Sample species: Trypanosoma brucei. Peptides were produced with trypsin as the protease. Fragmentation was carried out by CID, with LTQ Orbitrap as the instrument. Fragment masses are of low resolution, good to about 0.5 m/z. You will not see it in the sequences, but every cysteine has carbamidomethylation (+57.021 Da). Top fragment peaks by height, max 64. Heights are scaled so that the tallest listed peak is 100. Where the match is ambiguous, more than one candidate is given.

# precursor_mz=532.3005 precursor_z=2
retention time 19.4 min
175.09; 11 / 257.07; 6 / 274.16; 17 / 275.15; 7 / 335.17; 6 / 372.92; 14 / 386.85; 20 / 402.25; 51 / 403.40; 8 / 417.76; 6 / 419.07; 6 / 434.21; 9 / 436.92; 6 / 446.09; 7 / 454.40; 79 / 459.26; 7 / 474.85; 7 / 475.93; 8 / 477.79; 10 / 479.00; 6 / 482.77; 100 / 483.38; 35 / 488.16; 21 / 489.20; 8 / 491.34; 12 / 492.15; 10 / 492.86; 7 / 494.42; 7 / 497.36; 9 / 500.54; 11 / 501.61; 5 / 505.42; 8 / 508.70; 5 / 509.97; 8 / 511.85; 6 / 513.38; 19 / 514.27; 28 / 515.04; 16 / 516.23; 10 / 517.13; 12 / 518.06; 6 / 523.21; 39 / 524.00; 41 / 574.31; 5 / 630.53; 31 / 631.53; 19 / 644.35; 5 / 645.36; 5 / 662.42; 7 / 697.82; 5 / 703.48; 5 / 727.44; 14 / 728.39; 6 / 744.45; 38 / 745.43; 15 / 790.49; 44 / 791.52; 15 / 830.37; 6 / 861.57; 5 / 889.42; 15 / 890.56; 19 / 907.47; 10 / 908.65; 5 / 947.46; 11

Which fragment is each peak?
{"y1 +R": 175.09, "y2 +V": 274.16, "y3 +K": 402.25, "y5 +VE": 630.53, "y6 +N": 744.45, "y6²⁺": 372.92, "y7 +Y": 907.47, "y7²⁺": 454.40, "y8²⁺ +G": 482.77, "b4": 434.21, "b6 +VE": 662.42, "b7 +K": 790.49, "b8 +V": 889.42, "y4-H2O": 513.38, "y4-NH3": 514.27, "y6-NH3": 727.44, "y8-NH3": 947.46, "b6-H2O": 644.35, "parent-H2O²⁺": 523.21, "y3 iso1": 403.40, "y6-NH3 iso1": 728.39, "y6 iso1": 745.43, "b7 iso1": 791.52, "y7 iso1": 908.65}

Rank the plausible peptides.
VGYNVEKVR, 0.99

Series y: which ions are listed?
y1, y2, y3, y5, y6, y7 and y8.

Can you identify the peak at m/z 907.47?
The ion at m/z 907.47 is y7, corresponding to the last 7 residues (YNVEKVR), charge 1+.

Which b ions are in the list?
b4, b6, b7 and b8.